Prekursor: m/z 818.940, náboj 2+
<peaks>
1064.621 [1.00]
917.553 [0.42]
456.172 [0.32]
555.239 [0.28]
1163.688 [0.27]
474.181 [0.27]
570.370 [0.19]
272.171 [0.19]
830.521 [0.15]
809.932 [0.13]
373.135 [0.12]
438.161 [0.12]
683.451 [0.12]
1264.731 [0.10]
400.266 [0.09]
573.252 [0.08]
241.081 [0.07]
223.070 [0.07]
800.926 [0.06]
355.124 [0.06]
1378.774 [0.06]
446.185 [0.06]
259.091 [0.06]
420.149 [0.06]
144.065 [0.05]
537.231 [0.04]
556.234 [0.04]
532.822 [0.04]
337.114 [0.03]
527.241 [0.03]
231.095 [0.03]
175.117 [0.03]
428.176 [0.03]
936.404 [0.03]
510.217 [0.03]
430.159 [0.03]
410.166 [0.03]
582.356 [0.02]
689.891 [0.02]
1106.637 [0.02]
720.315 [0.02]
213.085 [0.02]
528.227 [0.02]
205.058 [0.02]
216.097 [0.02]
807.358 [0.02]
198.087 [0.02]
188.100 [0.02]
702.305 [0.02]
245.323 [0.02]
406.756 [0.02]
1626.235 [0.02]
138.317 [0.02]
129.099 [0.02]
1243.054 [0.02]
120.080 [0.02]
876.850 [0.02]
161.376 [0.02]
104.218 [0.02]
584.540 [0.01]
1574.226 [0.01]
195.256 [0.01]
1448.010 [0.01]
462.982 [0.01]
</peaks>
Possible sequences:
- (ac)-ESNTVFSFLGLKPR (confidence 99%)
Calculated mass: 1635.8621 Da
Explained intensity: 84%
Source protein: SH3 domain-binding glutamic acid-rich-like protein 2 (SH3BGRL2, Q9UJC5)
Position in protein: 87-100
Precursor neutral mass: 1635.865 Da
Stretches of unproven order: E1-S2, G10-L11
Ion assignments: 120.080 = immonium F | 144.065 = a1 | 175.117 = y1 | 188.100 = NT-CO internal | 198.087 = NT-H2O internal | 216.097 = NT internal | 231.095 = a2 | 241.081 = b2-H2O | 259.091 = b2 | 272.171 = y2 | 355.124 = b3-H2O | 373.135 = b3 | 400.266 = y3 | 446.185 = a4 | 456.172 = b4-H2O | 474.181 = b4 | 532.822 = y9++ | 555.239 = b5-H2O | 570.370 = y5 | 573.252 = b5 | 582.356 = y10++ | 683.451 = y6 | 689.891 = y12++ | 702.305 = b6-H2O | 720.315 = b6 | 807.358 = b7 | 809.932 = precursor-H2O++ | 830.521 = y7 | 917.553 = y8 | 936.404 = b8-H2O | 1064.621 = y9 | 1163.688 = y10 | 1264.731 = y11 | 1378.774 = y12

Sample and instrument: Taxon: Homo sapiens. Proteolysis: trypsin. MS2 fragmentation method: HCD.